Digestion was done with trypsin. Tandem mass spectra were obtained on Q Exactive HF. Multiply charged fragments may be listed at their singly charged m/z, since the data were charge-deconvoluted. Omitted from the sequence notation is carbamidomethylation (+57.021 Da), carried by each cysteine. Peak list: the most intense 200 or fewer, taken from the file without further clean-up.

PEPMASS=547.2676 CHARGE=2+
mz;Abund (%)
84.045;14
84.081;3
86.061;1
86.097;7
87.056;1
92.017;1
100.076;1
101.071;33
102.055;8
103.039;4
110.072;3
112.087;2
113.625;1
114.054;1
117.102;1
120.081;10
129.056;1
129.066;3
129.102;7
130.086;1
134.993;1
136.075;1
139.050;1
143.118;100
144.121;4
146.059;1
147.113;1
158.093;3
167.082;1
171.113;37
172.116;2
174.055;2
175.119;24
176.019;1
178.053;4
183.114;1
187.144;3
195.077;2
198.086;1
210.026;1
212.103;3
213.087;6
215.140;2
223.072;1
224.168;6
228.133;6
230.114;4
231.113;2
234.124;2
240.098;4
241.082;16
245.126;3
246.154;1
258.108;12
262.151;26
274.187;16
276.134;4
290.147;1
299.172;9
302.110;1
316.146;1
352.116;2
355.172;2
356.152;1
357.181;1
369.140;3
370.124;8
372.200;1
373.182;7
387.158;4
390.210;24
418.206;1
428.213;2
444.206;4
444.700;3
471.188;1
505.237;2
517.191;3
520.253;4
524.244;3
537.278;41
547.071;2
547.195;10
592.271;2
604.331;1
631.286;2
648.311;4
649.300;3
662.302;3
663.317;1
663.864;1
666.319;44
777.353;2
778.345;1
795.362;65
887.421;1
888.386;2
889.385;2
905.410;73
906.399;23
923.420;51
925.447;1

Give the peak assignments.
175.119 y1 +R, 262.151 y2 +S, 390.210 y3 +Q, 537.278 y4 +F, 666.319 y5 +E, 795.362 y6 +E, 923.420 y7 +Q, 171.113 b2 +AV, 299.172 b3 +Q, 428.213 b4 +E, 158.093 y1-NH3, 245.126 y2-NH3, 372.200 y3-H2O, 373.182 y3-NH3, 520.253 y4-NH3, 648.311 y5-H2O, 649.300 y5-NH3, 777.353 y6-H2O, 905.410 y7-H2O, 906.399 y7-NH3, 143.118 a2, 228.133 internal VQ, 230.114 internal QE-CO, 240.098 internal QE-H2O, 258.108 internal QE, 276.134 internal FQ, 84.045 Imm-E-H2O, 101.071 Imm-Q, 102.055 Imm-E, 112.087 Imm-R-NH3, 120.081 Imm-F, 144.121 a2 iso1, 172.116 b2 iso1

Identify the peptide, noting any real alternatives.
AVQEEFQSR (prob. 99%)

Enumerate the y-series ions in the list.
y1, y2, y3, y4, y5, y6 and y7.

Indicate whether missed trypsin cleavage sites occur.
None were missed.